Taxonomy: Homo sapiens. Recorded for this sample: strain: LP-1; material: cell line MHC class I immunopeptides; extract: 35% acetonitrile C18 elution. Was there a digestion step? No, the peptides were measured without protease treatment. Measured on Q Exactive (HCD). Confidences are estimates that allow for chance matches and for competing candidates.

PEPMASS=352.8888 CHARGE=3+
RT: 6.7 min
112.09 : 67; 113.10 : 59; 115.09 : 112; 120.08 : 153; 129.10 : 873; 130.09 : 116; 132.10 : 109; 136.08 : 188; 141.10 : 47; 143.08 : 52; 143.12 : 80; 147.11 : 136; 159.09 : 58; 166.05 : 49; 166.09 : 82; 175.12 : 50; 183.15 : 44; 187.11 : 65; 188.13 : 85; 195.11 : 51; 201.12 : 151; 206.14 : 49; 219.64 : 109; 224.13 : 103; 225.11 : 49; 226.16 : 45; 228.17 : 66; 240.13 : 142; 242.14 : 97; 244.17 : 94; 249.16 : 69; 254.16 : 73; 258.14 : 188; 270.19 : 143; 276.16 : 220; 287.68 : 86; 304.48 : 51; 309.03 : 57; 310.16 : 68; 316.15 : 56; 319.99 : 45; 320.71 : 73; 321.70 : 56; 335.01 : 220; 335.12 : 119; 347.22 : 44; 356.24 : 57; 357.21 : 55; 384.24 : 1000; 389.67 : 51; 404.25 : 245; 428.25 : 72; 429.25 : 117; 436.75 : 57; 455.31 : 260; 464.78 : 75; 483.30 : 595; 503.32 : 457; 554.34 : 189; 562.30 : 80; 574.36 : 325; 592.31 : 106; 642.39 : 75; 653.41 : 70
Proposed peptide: RLNVAVKEK (very high, 99%)
Mods: none
Molecular formula: C46H85N15O13
Theoretical neutral mass: 1055.6451 Da
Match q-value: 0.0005
Organism: Homo sapiens
Neutral mass: 1055.645 Da
Order taken from the database: R1-L2
Interpreted peaks:
112.09: R-NH3 immonium
129.10: y1-H2O
130.09: y1-NH3
147.11: y1
228.17: int VK
258.14: y2-H2O
270.19: b2
276.16: y2
287.68: y5 2+
347.22: precursor-NH3 3+
356.24: a3
357.21: int VKE
384.24: b3
404.25: y3
428.25: int AVKE
455.31: a4
483.30: b4
503.32: y4
554.34: b5
574.36: y5
653.41: b6